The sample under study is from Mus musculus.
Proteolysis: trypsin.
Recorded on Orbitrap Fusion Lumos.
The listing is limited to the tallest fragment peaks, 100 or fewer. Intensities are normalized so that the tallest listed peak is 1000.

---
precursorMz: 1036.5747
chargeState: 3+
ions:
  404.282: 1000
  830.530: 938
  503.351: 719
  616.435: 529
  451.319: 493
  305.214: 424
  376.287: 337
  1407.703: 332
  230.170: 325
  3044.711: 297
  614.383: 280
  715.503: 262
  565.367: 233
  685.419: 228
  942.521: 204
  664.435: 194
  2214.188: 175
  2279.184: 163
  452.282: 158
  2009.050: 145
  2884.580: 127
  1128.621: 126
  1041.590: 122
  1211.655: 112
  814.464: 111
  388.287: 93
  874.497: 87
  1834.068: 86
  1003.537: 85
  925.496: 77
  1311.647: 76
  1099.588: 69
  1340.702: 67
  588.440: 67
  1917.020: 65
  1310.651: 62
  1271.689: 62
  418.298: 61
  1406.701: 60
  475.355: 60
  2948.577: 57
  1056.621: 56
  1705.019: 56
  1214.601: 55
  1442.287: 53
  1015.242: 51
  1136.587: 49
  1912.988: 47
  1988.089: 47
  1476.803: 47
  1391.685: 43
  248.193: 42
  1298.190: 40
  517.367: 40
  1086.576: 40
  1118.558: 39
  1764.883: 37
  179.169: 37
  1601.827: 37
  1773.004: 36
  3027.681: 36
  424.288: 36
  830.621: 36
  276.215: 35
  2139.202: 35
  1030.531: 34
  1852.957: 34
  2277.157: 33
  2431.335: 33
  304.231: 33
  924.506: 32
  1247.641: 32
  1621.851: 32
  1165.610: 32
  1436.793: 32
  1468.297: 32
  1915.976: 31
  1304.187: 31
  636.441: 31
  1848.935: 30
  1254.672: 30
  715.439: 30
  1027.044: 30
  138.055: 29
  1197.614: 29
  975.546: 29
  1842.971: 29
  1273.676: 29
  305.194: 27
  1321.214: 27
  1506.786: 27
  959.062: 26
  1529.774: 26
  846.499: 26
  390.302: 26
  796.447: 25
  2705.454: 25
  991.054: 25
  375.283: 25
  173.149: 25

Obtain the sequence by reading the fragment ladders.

Since the precursor at m/z 1036.5747 has charge 3+, its neutral mass is 3106.702 Da.

y ions, from the C-terminus, starting at water plus a proton (19.018):
y1 451.319: +432.301 = K(+304.21)
y2 614.383: +163.064 = Y
y3 685.419: +71.036 = A
y4 814.464: +129.045 = E
y5 942.521: +128.057 = Q
y6 1041.590: +99.069 = V
y7 1128.621: +87.031 = S
Final y -> MH+: 1979.09 = unidentified residues

The b-ion series, read from the N-terminus, with a start of 1.007 (one proton):
b1 404.282: +403.275 = V with the terminal +304.21
b2 503.351: +99.069 = V
b3 616.435: +113.084 = L/I
b4 715.503: +99.068 = V
b5 830.530: +115.027 = D
b7 1056.621: +226.091 = a gap, perhaps E + P

Across the two ladders, b 1056.621 to the complement of y 1128.621: 923.47 = unidentified residues

Combined: [TMTpro]-VVLVD<gap 226.091><gap 923.47>SVQEAYK[TMTpro]. These steps give only the mass of each gap. Any L could be I.

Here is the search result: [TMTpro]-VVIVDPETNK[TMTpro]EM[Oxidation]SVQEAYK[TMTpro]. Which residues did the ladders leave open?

PE accounts for the 226.091 gap (calc. 226.095).
TNK[TMTpro]EM[Oxidation] accounts for the 923.47 gap (calc. 923.471).
The whole peptide comes to 3106.704 Da, against 3106.702 measured.

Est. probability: 99%
Fragment annotation:
451.319 y1
614.383 y2
685.419 y3
814.464 y4
942.521 y5
1041.590 y6
1128.621 y7
404.282 b1
503.351 b2
616.435 b3
715.503 b4
830.530 b5
1056.621 b7
796.447 y4-18
924.506 y5-18
925.496 y5-17
1211.655 y8-64
1340.702 y9-64
1773.004 y10-64
1988.089 y12-64
2214.188 y14-64
376.287 a1
475.355 a2
588.440 a3
1015.242 prec-64(3+)
874.497 int PETNK[TMTpro]
1003.537 int PETNK[TMTpro]E
305.214 whole tag